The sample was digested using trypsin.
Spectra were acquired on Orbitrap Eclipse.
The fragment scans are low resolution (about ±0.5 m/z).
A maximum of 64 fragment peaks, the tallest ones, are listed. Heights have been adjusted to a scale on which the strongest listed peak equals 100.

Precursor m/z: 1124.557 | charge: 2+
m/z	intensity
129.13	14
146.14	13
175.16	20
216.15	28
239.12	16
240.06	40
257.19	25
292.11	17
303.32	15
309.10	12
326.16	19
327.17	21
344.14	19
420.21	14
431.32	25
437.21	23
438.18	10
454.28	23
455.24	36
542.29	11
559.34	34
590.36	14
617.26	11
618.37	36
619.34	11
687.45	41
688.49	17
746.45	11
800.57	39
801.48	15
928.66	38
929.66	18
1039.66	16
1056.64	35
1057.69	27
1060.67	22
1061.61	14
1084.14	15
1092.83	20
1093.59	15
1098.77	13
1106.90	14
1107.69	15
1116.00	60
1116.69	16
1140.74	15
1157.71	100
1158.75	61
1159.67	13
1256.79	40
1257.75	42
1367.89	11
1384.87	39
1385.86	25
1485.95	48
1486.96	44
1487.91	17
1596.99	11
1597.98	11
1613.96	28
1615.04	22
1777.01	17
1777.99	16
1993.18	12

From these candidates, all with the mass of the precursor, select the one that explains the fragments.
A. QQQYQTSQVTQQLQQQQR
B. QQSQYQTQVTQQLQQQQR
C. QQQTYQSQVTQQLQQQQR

B: QQSQYQTQVTQQLQQQQR.

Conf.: 0.99
Fragment matches: 1157.71 [y9]; 1158.75 [y9 iso1]; 1116.00 [precursor-H2O^2+]; 1485.95 [y12]; 1486.96 [y12 iso1]; 687.45 [y5]; 1256.79 [y10]; 800.57 [y6]; 1384.87 [y11]; 928.66 [y7]; 618.37 [b5-NH3]; 455.24 [b4-NH3]; 1056.64 [y8]; 559.34 [y4]; 1613.96 [y13]; 1057.69 [y8 iso1]; 1385.86 [y11 iso1]; 431.32 [y3]; 257.19 [b2]; 454.28 [b4-H2O]; 1615.04 [y13 iso1]; 1060.67 [y17^2+]; 327.17 [b3-NH3]; 175.16 [y1]; 326.16 [b3-H2O]; 344.14 [b3]; 929.66 [y7 iso1]; 688.49 [y5 iso1]; 1777.01 [y14]; 1777.99 [y14 iso1]; 1039.66 [y8-NH3]; 239.12 [b2-H2O]; 801.48 [y6 iso1]; 1140.74 [y9-NH3]; 303.32 [y2]; 1367.89 [y11-NH3]; 1596.99 [y13-NH3]; 746.45 [b6-NH3]; 617.26 [b5-H2O]; 542.29 [y4-NH3]; 1597.98 [y13-NH3 iso1]; 619.34 [b5-NH3 iso1]